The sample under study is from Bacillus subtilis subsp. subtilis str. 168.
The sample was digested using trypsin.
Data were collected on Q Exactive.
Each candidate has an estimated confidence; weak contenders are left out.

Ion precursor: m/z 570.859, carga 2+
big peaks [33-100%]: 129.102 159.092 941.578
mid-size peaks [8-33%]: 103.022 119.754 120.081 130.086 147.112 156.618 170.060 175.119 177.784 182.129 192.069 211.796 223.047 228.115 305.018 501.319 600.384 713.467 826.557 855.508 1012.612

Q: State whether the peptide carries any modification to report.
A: Negative.

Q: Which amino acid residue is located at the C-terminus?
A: R = arginine.

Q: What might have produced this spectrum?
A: KADILVVAVGR
How sure: high, 99%

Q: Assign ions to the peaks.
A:
175.119,y1
501.319,y5
600.384,y6
713.467,y7
826.557,y8
941.578,y9
1012.612,y10
182.129,b2-H2O